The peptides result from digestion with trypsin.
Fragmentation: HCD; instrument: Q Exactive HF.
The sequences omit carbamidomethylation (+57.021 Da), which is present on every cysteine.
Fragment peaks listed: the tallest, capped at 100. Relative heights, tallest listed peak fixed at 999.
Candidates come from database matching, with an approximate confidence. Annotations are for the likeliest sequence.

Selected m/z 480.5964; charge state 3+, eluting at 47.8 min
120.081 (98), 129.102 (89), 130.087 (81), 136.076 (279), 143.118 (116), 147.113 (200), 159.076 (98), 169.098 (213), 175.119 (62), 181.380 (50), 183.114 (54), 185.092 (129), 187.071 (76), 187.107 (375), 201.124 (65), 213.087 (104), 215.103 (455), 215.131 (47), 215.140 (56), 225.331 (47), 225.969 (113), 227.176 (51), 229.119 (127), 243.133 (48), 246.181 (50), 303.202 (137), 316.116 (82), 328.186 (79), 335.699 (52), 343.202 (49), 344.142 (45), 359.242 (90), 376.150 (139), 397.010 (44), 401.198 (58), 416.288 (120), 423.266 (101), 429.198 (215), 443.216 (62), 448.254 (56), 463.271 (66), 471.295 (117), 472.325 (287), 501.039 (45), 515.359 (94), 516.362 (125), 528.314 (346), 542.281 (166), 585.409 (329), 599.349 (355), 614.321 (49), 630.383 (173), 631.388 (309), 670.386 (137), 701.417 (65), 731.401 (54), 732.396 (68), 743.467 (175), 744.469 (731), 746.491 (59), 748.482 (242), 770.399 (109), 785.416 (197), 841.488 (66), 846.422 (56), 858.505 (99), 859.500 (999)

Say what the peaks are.
129.102 = y1-H2O, 130.087 = y1-NH3, 147.113 = y1, 201.124 = a2, 229.119 = b2, 316.116 = int. DAE, 335.699 = y7^2+, 429.198 = b4, 471.295 = y4, 528.314 = y5, 542.281 = b5, 599.349 = y6, 670.386 = y7, 770.399 = b7, 785.416 = y8

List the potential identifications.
{"IDAELLDAAGPNLK": "99%"}
Apparently also in the isolation window: VDLDVLGVK, charge 2, m/z 479.28; its peaks: 215.103 = b2, 246.181 = y2, 303.202 = y3, 328.186 = b3, 416.288 = y4, 443.216 = b4, 515.359 = y5, 630.383 = y6, 743.467 = y7